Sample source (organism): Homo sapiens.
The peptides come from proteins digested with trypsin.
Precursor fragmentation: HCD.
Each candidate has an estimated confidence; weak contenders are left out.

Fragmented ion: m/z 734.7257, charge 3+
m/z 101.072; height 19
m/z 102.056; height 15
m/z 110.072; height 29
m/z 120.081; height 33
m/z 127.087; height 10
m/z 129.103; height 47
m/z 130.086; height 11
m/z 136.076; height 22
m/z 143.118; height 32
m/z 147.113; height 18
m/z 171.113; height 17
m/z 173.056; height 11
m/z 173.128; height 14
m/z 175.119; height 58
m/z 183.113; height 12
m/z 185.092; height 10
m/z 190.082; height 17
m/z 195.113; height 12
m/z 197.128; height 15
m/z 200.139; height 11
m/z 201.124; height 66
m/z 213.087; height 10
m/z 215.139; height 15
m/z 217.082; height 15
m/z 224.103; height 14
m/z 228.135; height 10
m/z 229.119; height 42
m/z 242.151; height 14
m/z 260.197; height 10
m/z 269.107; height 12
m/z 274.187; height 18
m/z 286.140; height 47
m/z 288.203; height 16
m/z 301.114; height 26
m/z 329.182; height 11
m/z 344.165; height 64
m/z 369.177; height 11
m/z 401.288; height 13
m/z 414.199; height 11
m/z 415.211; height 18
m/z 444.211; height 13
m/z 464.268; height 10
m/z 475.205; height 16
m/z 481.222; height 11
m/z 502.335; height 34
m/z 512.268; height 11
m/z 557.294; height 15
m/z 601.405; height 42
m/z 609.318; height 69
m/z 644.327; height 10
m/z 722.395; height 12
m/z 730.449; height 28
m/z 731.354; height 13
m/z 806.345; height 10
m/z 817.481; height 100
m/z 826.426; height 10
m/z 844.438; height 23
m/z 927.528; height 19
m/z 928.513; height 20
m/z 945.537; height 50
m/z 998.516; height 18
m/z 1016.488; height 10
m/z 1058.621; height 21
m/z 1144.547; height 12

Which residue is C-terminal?
Arginine, symbol R.

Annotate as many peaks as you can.
175.119 is y1+, 288.203 is y2+, 401.288 is y3+, 502.335 is y4+, 601.405 is y5+, 730.449 is y6+, 817.481 is y7+, 945.537 is y8+, 1058.621 is y9+, 200.139 is b2+, 329.182 is b3+, 444.211 is b4+, 557.294 is b5+, 644.327 is b6+, 731.354 is b7+, 844.438 is b8+, 1016.488 is b10+, 1144.547 is b11+, 927.528 is y8-H2O+, 928.513 is y8-NH3+, 464.268 is y8-H2O++, 183.113 is b2-NH3+, 826.426 is b8-H2O+, 286.140 is internal LN(deam)G, 301.114 is internal N(deam)GQ, 414.199 is internal LN(deam)GQ, 101.072 is immonium Q, 102.056 is immonium E

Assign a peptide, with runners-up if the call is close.
KAEDLSSLN(deam)GQLQSEVTLLR (prob. 0.98)